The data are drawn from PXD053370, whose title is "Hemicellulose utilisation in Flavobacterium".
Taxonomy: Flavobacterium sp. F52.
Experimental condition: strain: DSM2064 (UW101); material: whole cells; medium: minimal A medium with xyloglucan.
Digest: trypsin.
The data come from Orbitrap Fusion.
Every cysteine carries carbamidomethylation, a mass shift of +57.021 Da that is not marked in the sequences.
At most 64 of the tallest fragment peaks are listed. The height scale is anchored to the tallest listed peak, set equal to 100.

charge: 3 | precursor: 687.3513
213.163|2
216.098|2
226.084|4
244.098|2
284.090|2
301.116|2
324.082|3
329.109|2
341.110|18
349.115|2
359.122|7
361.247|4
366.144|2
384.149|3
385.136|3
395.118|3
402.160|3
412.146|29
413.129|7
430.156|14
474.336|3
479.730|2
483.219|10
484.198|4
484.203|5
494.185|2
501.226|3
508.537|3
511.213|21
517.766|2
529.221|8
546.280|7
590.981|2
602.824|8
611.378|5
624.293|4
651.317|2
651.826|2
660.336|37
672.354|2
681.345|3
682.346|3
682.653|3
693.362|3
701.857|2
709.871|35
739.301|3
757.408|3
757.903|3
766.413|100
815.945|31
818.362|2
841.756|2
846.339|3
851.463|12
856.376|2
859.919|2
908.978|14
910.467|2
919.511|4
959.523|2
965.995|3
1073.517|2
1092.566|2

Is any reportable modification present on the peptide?
Yes. Modification entry: deamidation on N11.

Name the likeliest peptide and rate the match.
ENDAVLVDLGN(deam)GNHHIITK
Match probability: 95%
Close rivals: n/a

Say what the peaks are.
y3 361.247 | y4 474.336 | y5 611.378 | y8 919.511 | y9++ 517.766 | y10++ 546.280 | y11++ 602.824 | y12++ 660.336 | y13++ 709.871 | y14++ 766.413 | y15++ 815.945 | y16++ 851.463 | y17++ 908.978 | y18++ 965.995 | b3 359.122 | b4 430.156 | b5 529.221 | y12-NH3++ 651.826 | y14-H2O++ 757.408 | y14-NH3++ 757.903 | b2-H2O 226.084 | b3-H2O 341.110 | b4-H2O 412.146 | b4-NH3 413.129 | b5-H2O 511.213 | b6-H2O 624.293 | a2 216.098 | a4 402.160 | a5 501.226 | precursor-H2O+++ 681.345 | int NDA 301.116